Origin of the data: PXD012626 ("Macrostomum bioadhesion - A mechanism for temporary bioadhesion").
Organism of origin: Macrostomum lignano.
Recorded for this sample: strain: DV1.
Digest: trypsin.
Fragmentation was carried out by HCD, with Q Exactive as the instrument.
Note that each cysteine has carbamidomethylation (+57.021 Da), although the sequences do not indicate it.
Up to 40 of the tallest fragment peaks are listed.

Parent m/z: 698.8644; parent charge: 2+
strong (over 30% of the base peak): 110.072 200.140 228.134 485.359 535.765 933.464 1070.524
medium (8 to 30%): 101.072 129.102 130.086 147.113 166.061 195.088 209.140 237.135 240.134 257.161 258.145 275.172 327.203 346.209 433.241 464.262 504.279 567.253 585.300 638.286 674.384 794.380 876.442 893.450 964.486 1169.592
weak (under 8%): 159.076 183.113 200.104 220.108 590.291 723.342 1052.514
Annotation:
101.072 imm. Q
110.072 imm. H
129.102 y_1-H2O
130.086 y_1-NH3
147.113 y_1
159.076 int AS
195.088 int HG
200.104 int AQ
200.140 a_2
209.140 int VH-CO
228.134 b_2
237.135 int VH
257.161 y_2-H2O
258.145 y_2-NH3
275.172 y_2
327.203 b_3
346.209 y_3
433.241 y_4
464.262 b_4
504.279 y_5
535.765 y_11²⁺
585.300 y_12²⁺
674.384 y_7
723.342 b_7
794.380 b_8
876.442 y_9
893.450 b_9
933.464 y_10
964.486 b_10
1052.514 y_11-H2O
1070.524 y_11
1169.592 y_12
Matches:
* NIVHGSDAVASAQK - 0.99
Mods: none; Elemental formula: C58H97N19O21; Calculated mass: 1395.7106 Da; Bond coverage: 11 of 13; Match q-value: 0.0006